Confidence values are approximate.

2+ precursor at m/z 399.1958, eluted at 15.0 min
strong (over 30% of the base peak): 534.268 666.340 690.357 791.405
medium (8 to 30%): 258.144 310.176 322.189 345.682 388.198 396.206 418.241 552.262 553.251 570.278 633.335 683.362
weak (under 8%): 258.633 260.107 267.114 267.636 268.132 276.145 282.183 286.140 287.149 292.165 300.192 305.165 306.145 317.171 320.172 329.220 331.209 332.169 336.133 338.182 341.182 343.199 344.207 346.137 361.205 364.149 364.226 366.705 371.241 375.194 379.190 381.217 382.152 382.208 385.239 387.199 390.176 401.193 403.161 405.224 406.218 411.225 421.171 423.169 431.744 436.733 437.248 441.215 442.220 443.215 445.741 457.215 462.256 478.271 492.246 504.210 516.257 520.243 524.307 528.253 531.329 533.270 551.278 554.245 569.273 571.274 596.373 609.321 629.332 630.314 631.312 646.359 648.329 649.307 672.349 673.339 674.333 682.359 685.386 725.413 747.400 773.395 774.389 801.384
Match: MGFTDVK (90%)
Modifications: none
Precursor error: -2.4 ppm
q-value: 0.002
Measured neutral mass: 796.377 Da
Ion assignments: 305.17 = y(5)(2+); 336.13 = b(3); 343.20 = y(3)-H2O; 361.21 = y(3); 462.26 = y(4); 609.32 = y(5); 648.33 = y(6)-H2O; 649.31 = y(6)-NH3; 666.34 = y(6)
Another precursor seems to contribute: HVTVNDLSVGR/3 at m/z 399.55, with 331.21 = y(3); 338.18 = b(3); 418.24 = y(4); 437.25 = b(4)

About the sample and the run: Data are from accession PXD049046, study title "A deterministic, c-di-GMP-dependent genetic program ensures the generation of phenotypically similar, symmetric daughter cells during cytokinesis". The sample originates from Myxococcus xanthus. Sample details: material: cells; treatment: biotin 100 µM and cephalexin 35 µg/ml; time: 4 h; medium: 1% CTT liquid medium; extract: streptavidin enrichment of biotinylated proteins, on-bead tryptic digest. The sample was digested using trypsin. Run on Orbitrap Exploris 480, fragmented with HCD.